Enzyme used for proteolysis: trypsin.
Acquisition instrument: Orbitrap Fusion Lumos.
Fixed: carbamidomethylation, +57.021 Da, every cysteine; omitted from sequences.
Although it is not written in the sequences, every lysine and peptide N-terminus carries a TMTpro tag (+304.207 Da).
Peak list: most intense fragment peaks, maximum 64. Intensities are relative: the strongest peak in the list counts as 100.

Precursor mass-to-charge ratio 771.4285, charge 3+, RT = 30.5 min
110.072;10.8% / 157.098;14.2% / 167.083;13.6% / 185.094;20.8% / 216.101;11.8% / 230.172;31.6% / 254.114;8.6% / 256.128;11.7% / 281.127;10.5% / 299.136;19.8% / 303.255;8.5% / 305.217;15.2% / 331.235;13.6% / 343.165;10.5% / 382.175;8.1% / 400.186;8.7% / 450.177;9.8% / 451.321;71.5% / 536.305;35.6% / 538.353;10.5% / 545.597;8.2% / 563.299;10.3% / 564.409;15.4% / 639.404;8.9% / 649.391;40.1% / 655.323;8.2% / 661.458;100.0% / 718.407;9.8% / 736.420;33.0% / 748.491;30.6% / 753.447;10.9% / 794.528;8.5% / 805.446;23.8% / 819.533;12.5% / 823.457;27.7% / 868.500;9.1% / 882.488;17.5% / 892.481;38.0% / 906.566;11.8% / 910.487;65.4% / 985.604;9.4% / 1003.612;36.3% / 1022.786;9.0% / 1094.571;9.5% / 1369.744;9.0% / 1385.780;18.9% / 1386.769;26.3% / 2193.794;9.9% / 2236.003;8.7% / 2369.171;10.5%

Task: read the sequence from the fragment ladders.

The precursor ion at m/z 771.4285 carries charge 3+, so its neutral mass is 2311.264 Da.

y ions read from the C-terminal end; the starting point is water plus a proton (19.018):
y1 451.321: +432.303 = K(+304.21)
y2 564.409: +113.088 = L/I
y3 661.458: +97.049 = P
y4 748.491: +87.033 = S
y5 819.533: +71.042 = A
y6 906.566: +87.033 = S
y7 1003.612: +97.046 = P
Difference between MH+ and the last y ion: 1308.66 = a gap, not read here

Series: b; read from: N-terminus; start: a proton (1.007):
b 536.305: +535.298 = a gap, not read here
b 649.391: +113.086 = L/I
b 736.420: +87.029 = S
b 823.457: +87.037 = S
b 910.487: +87.030 = S
b 1094.571: +184.084 = a gap that could be P + S

Joining the ladders at b 1094.571 and y 1003.612: 215.10 = a gap that could be N + T, or Q + S

The steps fix <535.298>LSSS<184.084><215.10>PSASPLK, where a mass stands for residues that they leave open. I and L are not distinguished.

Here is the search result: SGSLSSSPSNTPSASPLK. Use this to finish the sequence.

[TMTpro]-SGS weighs 535.293, for the gap of 535.298.
PS weighs 184.085, for the gap of 184.084.
NT weighs 215.091, for the gap of 215.10.
Its calculated mass is 2311.252 Da, and the precursor gives 2311.264.

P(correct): 0.99
Interpreted peaks:
| m/z | ion |
|---|---|
| 157.098 | internal SP-CO |
| 167.083 | internal SP-H2O |
| 185.094 | internal SP |
| 216.101 | internal NT |
| 281.127 | internal PSN-H2O |
| 299.136 | internal PSN |
| 305.217 | tag ion |
| 331.235 | y3++ |
| 343.165 | internal PSAS |
| 400.186 | internal PSNT |
| 451.321 | y1 |
| 536.305 | b3 |
| 564.409 | y2 |
| 649.391 | b4 |
| 661.458 | y3 |
| 718.407 | b5-H2O |
| 736.420 | b5 |
| 748.491 | y4 |
| 805.446 | b6-H2O |
| 819.533 | y5 |
| 823.457 | b6 |
| 882.488 | a7 |
| 892.481 | b7-H2O |
| 906.566 | y6 |
| 910.487 | b7 |
| 985.604 | y7-H2O |
| 1003.612 | y7 |
| 1094.571 | b9 |
| 1385.780 | y11-NH3 |